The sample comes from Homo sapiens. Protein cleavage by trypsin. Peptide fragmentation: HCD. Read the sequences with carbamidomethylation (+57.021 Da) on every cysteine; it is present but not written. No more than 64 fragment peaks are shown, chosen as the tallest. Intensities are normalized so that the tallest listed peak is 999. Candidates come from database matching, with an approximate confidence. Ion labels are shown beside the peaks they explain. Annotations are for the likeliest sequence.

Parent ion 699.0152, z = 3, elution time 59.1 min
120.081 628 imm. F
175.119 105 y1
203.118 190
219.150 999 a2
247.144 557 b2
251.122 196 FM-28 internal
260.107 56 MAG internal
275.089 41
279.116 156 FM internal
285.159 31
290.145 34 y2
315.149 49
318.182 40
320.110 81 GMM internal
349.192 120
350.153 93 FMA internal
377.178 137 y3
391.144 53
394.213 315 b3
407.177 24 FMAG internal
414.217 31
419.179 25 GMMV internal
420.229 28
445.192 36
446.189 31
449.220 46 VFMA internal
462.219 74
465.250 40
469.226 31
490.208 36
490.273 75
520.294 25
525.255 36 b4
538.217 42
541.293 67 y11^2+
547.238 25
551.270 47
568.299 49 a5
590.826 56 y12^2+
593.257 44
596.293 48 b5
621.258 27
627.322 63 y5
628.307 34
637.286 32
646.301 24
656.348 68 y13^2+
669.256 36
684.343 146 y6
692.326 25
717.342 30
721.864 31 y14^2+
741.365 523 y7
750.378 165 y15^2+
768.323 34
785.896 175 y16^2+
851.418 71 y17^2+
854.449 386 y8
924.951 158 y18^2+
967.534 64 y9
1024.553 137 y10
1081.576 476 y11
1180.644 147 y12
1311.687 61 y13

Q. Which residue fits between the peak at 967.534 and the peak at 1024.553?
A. The gap comes to 57.019. The residue that fits is glycine (G), residue mass 57.021.

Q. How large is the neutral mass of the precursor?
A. 2094.024 Da, where the mass equals 3 times (m/z − 1.00728).

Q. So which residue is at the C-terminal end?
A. Arginine, symbol R.

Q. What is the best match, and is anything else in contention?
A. FVFMAGMMVGGILGGHLSDR
Probability: 99%

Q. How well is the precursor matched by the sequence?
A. A theoretical m/z of 699.0144 puts the error at +1.2 ppm.

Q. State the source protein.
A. Organic anion transporter 7 (SLC22A9, Q8IVM8), residues 150 to 169.

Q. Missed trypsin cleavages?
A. Zero.

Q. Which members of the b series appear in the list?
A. b2, b3, b4 and b5.